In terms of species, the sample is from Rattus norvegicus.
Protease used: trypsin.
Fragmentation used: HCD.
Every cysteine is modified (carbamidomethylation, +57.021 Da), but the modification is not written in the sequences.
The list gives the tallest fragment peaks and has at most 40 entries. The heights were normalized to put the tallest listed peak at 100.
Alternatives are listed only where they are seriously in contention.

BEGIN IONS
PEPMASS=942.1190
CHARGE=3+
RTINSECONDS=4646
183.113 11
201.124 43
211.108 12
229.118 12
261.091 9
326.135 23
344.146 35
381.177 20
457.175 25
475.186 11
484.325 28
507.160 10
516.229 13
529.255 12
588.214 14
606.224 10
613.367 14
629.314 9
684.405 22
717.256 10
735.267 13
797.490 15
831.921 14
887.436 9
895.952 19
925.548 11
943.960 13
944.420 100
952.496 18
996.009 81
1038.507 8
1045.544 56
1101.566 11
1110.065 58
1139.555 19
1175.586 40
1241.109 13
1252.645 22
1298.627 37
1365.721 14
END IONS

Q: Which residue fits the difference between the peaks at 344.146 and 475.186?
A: The residue mass of methionine (M) is 131.040, which matches the gap of 131.040.

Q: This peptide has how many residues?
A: It has 24 residues.

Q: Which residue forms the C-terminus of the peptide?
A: Arginine, i.e. R.

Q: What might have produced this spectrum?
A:
- EVDMMEVSLQDESDKYQLAEPVIR (confidence 99%)

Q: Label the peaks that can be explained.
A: a2 201.124, b2-H2O 211.108, b2 229.118, internal ME 261.091, b3-H2O 326.135, b3 344.146, b4-H2O 457.175, b4 475.186, y4 484.325, internal DMME 507.160, b5-H2O 588.214, b5 606.224, y5 613.367, y6 684.405, b6-H2O 717.256, b6 735.267, y7 797.490, y14(2+) 831.921, y15-NH3(2+) 887.436, y15(2+) 895.952, y8 925.548, y16(2+) 952.496, y17(2+) 996.009, y18(2+) 1045.544, y19(2+) 1110.065, y20(2+) 1175.586, y21(2+) 1241.109, y22(2+) 1298.627
Apparently also in the isolation window: EASDIILTDDNFTSIVK/2 at m/z 940.98, with b5 516.229, b6 629.314, y9 1038.507, y10 1139.555, y11 1252.645, y12 1365.721